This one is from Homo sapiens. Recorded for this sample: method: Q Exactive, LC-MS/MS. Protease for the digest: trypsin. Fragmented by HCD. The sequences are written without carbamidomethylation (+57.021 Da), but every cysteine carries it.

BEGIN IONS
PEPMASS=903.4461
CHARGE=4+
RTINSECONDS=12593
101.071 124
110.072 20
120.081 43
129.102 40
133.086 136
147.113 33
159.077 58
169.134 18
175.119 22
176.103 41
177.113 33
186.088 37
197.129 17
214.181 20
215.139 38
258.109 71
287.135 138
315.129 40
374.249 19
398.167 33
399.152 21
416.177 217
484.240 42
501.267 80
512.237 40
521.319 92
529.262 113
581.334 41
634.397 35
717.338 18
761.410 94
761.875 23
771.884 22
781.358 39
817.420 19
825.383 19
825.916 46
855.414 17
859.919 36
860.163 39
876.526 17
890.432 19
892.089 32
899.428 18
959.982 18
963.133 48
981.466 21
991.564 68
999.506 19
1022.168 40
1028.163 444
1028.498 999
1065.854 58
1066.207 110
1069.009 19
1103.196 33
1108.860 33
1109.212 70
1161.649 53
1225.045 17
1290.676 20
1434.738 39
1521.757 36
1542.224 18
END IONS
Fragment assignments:
mz,ion
147.113,y1+ +K
374.249,y3+ +AR
521.319,y4+ +F
634.397,y5+ +I
876.526,y7+ +EL
991.564,y8+ +D
1161.649,y10+ +GL
581.334,y10++
1434.738,y13+ +GSE
761.410,y14++ +S
825.916,y15++ +E
890.432,y16++ +E
1028.163,y27+++
1065.854,y28+++ +I
1108.860,y29+++ +E
159.077,b2+ +TG
287.135,b3+ +Q
416.177,b4+ +E
529.262,b5+ +I
129.102,y1-H2O+
817.420,y15-NH3++
398.167,b4-H2O+
399.152,b4-NH3+
512.237,b5-NH3+
501.267,a5+
169.134,int(PV-CO)
186.088,int(GQ)
197.129,int(PV)
258.109,int(QE)
315.129,int(GQE)
101.071,immonium Q
120.081,immonium F
1028.498,y27+++ isotope
ID: TGQEIPVNVRFCLEGMEESGSEGLDELIFARK [strong, 90%]
Modified residues: only the fixed ones; Theoretical neutral mass: 3609.7443 Da; Cleavages seen: 15 of 31; From protein: Cytosolic non-specific dipeptidase (CNDP2, Q96KP4); Order taken from the database: T1-G2, P6-M16, G20-E22, G23-L24, E26-L27, A30-R31